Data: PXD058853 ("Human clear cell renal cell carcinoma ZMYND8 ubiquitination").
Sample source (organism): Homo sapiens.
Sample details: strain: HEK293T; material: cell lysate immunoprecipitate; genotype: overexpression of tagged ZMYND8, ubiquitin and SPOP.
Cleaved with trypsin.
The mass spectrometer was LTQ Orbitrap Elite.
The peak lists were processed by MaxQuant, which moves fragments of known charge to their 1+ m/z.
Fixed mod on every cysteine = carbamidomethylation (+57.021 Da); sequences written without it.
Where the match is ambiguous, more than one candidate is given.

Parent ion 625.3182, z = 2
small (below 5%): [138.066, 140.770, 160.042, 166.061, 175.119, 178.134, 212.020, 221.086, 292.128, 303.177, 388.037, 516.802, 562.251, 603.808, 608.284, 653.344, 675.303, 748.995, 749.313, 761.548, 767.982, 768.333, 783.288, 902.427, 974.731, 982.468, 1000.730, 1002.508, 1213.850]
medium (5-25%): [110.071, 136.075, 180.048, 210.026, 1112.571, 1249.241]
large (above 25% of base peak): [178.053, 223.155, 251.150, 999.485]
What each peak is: 175.119 [y(1) +R] | 303.177 [y(2) +Q] | 675.303 [y(5) +NEE] | 902.427 [y(7) +NL] | 999.485 [y(8) +P] | 1112.571 [y(9) +L] | 251.150 [b(2) +HL] | 982.468 [y(8)-NH3] | 223.155 [a(2)] | 110.071 [imm(H)]
Sequences that fit:
1) HLPNLNEEQR, firm
Modified residues: none; Elemental formula: C52H84N18O18; Intensity explained: 69%; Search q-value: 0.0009; Protein match: Immunoglobulin G-binding protein A (spa, P38507); Protein positions: 229-238; Species: Staphylococcus aureus; Precursor neutral mass: 1248.622 Da; Specificity: one end was not made by the enzyme; Order not shown by the fragments: N4-L5, N6-E8